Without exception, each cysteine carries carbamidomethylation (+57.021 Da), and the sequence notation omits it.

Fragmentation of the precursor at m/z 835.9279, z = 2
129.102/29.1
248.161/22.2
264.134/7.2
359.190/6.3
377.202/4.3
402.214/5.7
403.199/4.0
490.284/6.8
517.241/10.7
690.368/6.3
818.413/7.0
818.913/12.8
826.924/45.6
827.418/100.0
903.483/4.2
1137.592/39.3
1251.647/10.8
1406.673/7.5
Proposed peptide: QYKNPHNGEIIETK
Probability correct: 95%
Molecular formula: C73H115N21O24
Calculated monoisotopic mass: 1669.8424 Da
Error: -0.7 ppm
Explained intensity: 94%
Backbone bonds with an ion: 7 of 13
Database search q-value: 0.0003
Protein: Transcriptional regulator MvaT, P16 subunit (PP_3693, Q88GM8)
Residues: 83-96
Measured neutral mass: 1669.841 Da
Order not fixed by the main ion series: Q1-Y2, P5-H6, N7-I10, T13-K14
Marked peaks: 129.102 [y1-H2O], 248.161 [y2], 264.134 [a2], 359.190 [y3-H2O], 377.202 [y3], 402.214 [b3-H2O], 403.199 [b3-NH3], 490.284 [y4], 517.241 [b4-NH3], 690.368 [y12++], 826.924 [precursor-H2O++], 827.418 [precursor-NH3++], 903.483 [y8], 1137.592 [y10], 1251.647 [y11], 1406.673 [b12-NH3]

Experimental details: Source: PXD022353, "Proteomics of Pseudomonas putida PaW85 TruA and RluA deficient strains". Origin (species): Pseudomonas putida KT2440. Conditions of this sample: strain: PaW85 (KT2440 isogenic); material: whole cells; genotype: truA deletion; medium: M9 glucose + casamino acids; time: mid-log phase. Enzyme: trypsin. Spectra from LTQ Orbitrap XL.